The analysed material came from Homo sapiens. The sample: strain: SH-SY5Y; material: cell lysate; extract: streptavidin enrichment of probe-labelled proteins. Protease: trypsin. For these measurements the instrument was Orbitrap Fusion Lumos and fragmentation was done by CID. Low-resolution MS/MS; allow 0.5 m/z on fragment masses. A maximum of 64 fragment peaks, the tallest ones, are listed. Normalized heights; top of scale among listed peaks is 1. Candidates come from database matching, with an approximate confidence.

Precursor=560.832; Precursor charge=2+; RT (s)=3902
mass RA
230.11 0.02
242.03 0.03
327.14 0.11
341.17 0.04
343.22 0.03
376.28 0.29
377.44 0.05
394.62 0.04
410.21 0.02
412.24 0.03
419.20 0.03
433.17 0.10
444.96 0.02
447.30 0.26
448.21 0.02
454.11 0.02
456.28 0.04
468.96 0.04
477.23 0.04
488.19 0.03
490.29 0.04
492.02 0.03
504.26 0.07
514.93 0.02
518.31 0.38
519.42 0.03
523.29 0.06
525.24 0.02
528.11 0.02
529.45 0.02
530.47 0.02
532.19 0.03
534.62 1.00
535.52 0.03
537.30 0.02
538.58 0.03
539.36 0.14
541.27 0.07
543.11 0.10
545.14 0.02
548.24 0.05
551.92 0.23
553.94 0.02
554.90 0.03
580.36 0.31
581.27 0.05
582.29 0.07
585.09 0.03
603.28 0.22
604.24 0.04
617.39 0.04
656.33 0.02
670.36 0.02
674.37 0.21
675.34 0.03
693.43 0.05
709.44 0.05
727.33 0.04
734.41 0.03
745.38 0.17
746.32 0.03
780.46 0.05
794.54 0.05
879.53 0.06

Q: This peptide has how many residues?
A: Peptide length = 9 residues.

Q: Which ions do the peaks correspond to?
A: 376.28 (y1); 447.30 (y2); 518.31 (y3); 617.39 (y4); 504.26 (b5); 603.28 (b6); 745.38 (b8); 656.33 (b7-H2O); 727.33 (b8-H2O); 674.37 (b7 or y5); 551.92 (p-H2O++); 377.44 (y1 isotope); 448.21 (y2 isotope); 519.42 (y3 isotope); 604.24 (b6 isotope); 746.32 (b8 isotope)

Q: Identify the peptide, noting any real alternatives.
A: LADFGVAAK[TMT6plex] - 0.99

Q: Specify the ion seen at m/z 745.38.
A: The annotation at m/z 745.38 is b8, which stands for the first 8 residues (LADFGVAA), charge 1+.

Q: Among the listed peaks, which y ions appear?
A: y1, y2, y3 and y4.

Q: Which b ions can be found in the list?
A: b5, b6 and b8.